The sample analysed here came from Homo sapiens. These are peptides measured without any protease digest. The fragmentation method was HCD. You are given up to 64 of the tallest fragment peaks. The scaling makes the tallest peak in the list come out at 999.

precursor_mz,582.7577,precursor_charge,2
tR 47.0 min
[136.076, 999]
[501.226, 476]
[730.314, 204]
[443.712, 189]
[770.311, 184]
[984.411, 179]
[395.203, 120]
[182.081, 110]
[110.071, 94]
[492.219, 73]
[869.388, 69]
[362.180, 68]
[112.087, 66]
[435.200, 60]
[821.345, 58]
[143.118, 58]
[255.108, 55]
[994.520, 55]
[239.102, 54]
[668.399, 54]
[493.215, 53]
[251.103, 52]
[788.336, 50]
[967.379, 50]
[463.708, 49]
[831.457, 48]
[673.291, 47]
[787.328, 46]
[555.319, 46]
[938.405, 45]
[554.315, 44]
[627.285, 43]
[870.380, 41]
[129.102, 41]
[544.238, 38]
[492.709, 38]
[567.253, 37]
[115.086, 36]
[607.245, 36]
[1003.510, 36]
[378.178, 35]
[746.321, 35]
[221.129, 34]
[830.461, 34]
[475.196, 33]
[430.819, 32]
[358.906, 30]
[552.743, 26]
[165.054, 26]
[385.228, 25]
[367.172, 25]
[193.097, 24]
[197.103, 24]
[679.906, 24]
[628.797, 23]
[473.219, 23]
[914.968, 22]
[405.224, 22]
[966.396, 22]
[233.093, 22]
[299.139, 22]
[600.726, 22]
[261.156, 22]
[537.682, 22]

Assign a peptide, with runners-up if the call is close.
YDRGYDRGY
Assignment confidence: 99%

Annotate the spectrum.
112.09 imm. R-NH3 | 136.08 imm. Y | 182.08 y1 | 239.10 y2 | 251.10 a2 | 378.18 y3-NH3 | 395.20 y3 | 435.20 b3 | 443.71 y7++ | 463.71 b7++ | 475.20 b4-NH3 | 492.22 b4 | 492.71 y8-NH3++ | 501.23 y8++ | 673.29 y5 | 730.31 y6 | 770.31 b6 | 869.39 y7-NH3 | 966.40 b8-NH3 | 984.41 y8-NH3

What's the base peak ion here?
The ion at m/z 136.076 is imm. Y, corresponding to the immonium ion of tyrosine.

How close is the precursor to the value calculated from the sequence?
The expected m/z is 582.7571, making the error +1.1 ppm.

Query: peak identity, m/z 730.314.
m/z 730.314 is assigned as y6, that is, the last 6 residues (GYDRGY), charge 1+.